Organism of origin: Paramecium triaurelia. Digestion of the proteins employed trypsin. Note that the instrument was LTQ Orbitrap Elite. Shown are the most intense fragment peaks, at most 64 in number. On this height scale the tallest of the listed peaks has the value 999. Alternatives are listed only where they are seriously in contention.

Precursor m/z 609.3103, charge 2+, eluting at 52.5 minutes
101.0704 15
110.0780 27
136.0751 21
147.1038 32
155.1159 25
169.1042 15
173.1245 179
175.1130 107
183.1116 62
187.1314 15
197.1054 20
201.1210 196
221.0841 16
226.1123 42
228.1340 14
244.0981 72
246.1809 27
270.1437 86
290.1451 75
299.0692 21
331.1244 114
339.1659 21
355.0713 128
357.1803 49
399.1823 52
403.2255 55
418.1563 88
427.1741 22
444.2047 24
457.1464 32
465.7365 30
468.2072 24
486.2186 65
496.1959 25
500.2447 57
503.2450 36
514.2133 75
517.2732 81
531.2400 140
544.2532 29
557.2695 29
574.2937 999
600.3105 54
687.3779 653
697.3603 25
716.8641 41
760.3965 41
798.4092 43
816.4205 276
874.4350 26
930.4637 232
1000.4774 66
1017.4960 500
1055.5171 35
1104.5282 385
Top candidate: LSSNEIGNIDR
Posterior probability: 0.99
PTMs: none
Molecular formula: C49H84N16O20
Calculated mass: 1216.6048 Da
Precursor error: +1.0 ppm
Backbone bonds with an ion: 9 of 10
Neutral mass: 1216.606 Da
Order not fixed by the main ion series: D10-R11
Fragment ions:
183.1116 b(2)-18
201.1210 b(2)
228.1340 internal NI
270.1437 b(3)-18
290.1451 y(2)
331.1244 internal SNE
403.2255 y(3)
418.1563 internal SSNE
465.7365 y(8)^2+
500.2447 y(4)-17
503.2450 a(5)
514.2133 b(5)-17
517.2732 y(4)
531.2400 b(5)
544.2532 y(10)-17^2+
557.2695 y(5)-17
574.2937 y(5)
687.3779 y(6)
798.4092 y(7)-18
816.4205 y(7)
930.4637 y(8)
1000.4774 y(9)-17
1017.4960 y(9)
1104.5282 y(10)